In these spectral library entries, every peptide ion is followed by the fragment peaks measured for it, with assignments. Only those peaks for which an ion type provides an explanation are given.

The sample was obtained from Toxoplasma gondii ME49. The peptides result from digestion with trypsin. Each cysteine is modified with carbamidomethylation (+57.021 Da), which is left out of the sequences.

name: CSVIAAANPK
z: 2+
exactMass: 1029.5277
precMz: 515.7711
ms2:
  - [147.113, 15, "y1"]
  - [220.075, 15, "a2"]
  - [230.059, 15, "b2-18"]
  - [244.165, 33, "y2"]
  - [248.070, 34, "b2"]
  - [328.161, 13, "int. AAAN"]
  - [329.128, 60, "b3-18"]
  - [347.138, 44, "b3"]
  - [358.208, 14, "y3"]
  - [500.283, 28, "y5"]
  - [506.767, 26, "prec-18^2"]
  - [571.320, 100, "y6"]
  - [684.404, 95, "y7"]
  - [783.473, 36, "y8"]
  - [870.503, 11, "y9"]
Match confidence: 0.99

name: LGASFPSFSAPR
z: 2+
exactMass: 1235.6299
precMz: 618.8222
ms2:
  - [171.114, 13, "b2"]
  - [216.098, 7, "int. GAS"]
  - [235.109, 7, "int. SF"]
  - [242.150, 9, "b3"]
  - [272.169, 7, "y2"]
  - [311.171, 7, "b4-18"]
  - [381.200, 15, "y7^2"]
  - [430.243, 10, "y4"]
  - [609.819, 12, "prec-18^2"]
  - [664.341, 8, "y6"]
  - [761.393, 100, "y7"]
  - [908.457, 20, "y8"]
  - [995.495, 23, "y9"]
Match confidence: 0.99

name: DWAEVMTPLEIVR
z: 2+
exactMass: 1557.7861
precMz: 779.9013
ms2:
  - [201.087, 8, "int. AE"]
  - [274.118, 19, "a2"]
  - [300.155, 10, "int. AEV"]
  - [302.113, 36, "b2"]
  - [373.151, 32, "b3"]
  - [502.193, 38, "b4"]
  - [573.267, 10, "a5"]
  - [601.262, 15, "b5"]
  - [726.450, 60, "y6"]
  - [827.497, 38, "y7"]
  - [958.537, 100, "y8"]
  - [1057.610, 35, "y9"]
  - [1186.649, 33, "y10"]
  - [1257.684, 38, "y11"]
Match confidence: 0.99

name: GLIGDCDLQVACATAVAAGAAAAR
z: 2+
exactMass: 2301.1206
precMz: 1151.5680
ms2:
  - [175.119, 25, "y1"]
  - [516.290, 51, "y6"]
  - [587.328, 22, "y7"]
  - [658.364, 52, "y8"]
  - [757.435, 29, "y9"]
  - [828.469, 38, "y10"]
  - [929.515, 23, "y11"]
  - [1000.552, 43, "y12"]
  - [1071.514, 29, "b10"]
  - [1160.586, 41, "y13"]
  - [1231.622, 100, "y14"]
  - [1330.690, 66, "y15"]
  - [1458.749, 38, "y16"]
  - [1686.854, 22, "y18"]
Match confidence: 0.99